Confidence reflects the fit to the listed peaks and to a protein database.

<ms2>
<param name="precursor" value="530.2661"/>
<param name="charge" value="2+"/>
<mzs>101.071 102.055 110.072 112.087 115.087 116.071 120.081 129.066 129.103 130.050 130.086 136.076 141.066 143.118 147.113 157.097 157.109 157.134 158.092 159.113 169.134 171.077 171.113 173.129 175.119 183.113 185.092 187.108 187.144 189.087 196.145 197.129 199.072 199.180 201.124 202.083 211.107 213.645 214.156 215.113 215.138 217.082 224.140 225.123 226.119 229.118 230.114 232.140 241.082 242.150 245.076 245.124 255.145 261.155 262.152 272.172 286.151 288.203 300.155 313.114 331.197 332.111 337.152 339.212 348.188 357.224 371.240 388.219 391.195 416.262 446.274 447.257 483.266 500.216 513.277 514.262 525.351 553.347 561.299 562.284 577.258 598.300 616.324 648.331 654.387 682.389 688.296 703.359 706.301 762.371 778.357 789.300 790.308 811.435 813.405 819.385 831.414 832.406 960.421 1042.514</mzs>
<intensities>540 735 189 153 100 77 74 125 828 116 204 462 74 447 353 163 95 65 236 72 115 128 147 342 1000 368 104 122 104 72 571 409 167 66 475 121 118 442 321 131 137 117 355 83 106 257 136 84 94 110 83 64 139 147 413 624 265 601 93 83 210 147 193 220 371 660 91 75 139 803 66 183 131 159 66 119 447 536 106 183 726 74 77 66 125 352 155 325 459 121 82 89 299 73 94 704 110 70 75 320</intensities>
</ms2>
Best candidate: EVQSNMVPR
Match probability: 0.99
Other candidates: n/a
Modifications: none
Formula: C43H74N14O15S
Precursor mass error: -0.2 ppm
Bond coverage: 6 of 8
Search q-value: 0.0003
Taxon: Homo sapiens
Precursor neutral mass: 1058.518 Da
Explained peaks: 175.119 (y1), 272.172 (y2), 371.240 (y3), 616.324 (y5), 703.359 (y6), 831.414 (y7), 229.118 (b2), 157.109 (y1-H2O), 158.092 (y1-NH3), 255.145 (y2-NH3), 300.155 (y5-NH3 2+), 813.405 (y7-H2O), 211.107 (b2-H2O), 102.055 (a1), 201.124 (a2), 101.071 (imm. Q), 112.087 (imm. R-NH3)

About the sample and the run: The sample comes from Homo sapiens. Sample details: strain: HCT116 RAD21-mAID-mClover OsTIR1; material: chromatin-bound protein immunoprecipitate. Proteins were proteolysed with trypsin. Recorded on Q Exactive. Charge deconvolution was applied to those fragments whose charge was readable.